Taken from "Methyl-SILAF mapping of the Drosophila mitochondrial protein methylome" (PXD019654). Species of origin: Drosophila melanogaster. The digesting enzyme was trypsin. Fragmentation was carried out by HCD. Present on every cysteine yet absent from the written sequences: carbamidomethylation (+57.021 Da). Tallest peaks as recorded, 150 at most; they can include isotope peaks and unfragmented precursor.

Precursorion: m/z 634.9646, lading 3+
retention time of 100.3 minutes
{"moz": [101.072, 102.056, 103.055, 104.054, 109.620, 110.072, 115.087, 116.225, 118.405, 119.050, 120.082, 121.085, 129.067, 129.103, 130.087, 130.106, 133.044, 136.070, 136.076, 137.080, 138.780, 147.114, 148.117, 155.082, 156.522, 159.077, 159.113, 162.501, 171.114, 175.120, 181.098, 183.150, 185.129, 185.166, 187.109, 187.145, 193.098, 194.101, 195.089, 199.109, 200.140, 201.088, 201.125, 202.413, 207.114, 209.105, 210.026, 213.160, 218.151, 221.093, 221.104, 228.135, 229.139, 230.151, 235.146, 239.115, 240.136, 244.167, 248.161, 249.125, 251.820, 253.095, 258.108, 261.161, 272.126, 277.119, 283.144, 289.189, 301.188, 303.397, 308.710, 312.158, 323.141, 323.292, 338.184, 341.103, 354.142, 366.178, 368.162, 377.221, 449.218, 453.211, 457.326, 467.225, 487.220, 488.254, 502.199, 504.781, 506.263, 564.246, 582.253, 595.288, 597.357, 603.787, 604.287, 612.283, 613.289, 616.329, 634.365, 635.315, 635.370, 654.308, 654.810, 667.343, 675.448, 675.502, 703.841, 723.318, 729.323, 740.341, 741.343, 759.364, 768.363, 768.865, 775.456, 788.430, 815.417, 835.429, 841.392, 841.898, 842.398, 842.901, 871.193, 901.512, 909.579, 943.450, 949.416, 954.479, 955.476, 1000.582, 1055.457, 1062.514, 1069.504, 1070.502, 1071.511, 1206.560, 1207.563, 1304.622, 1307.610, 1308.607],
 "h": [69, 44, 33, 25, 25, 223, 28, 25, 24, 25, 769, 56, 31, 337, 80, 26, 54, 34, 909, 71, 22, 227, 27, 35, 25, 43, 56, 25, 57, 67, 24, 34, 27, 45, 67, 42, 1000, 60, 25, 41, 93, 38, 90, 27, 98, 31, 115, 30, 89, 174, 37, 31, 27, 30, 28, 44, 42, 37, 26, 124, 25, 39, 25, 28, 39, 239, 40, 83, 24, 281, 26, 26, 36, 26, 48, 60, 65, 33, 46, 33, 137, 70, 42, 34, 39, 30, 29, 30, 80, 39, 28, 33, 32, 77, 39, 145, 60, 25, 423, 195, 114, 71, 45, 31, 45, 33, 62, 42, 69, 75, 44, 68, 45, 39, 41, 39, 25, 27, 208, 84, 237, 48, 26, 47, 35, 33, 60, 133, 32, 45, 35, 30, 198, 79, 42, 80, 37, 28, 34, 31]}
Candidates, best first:
1. GYFEVTHDITQYCAAK - 99%
PTMs: only the fixed ones | Protein match: Catalase (Cat, P17336) | Protein positions: 81-96 | Observed mass: 1901.872 Da | Cleavage: one end was not made by the enzyme | Order not shown by the fragments: G1-Y2
Labelled peaks:
147.114  y1
218.151  y2
289.189  y3
449.218  y4
612.283  y5
740.341  y6
841.392  y7
954.479  y8
1069.504  y9
1206.560  y10
603.787  y10(2+)
1307.610  y11
654.308  y11(2+)
703.841  y12(2+)
768.363  y13(2+)
221.093  b2
368.162  b3
949.416  b8
129.103  y1-H2O
130.087  y1-NH3
200.140  y2-H2O
201.125  y2-NH3
723.318  y6-NH3
759.364  y13-H2O(2+)
193.098  a2
221.104  TH-H2O internal
239.115  TH internal
249.125  FE-CO internal
253.095  HD internal
277.119  FE internal
338.184  VTH internal
354.142  THD internal
366.178  HDI internal
453.211  VTHD internal
467.225  EVTH internal
506.263  ITQY internal
101.072  imm. Q
102.056  imm. E
110.072  imm. H
120.082  imm. F
133.044  imm. C(cam)
136.076  imm. Y
121.085  imm. F iso1
130.106  y1-H2O iso1
137.080  imm. Y iso1
148.117  y1 iso1
194.101  a2 iso1
604.287  y10(2+) iso1
613.289  y5 iso1
654.810  y11(2+) iso1
741.343  y6 iso1
768.865  y13(2+) iso1
955.476  y8 iso1
1070.502  y9 iso1
1071.511  y9 iso2
1207.563  y10 iso1
1308.607  y11 iso1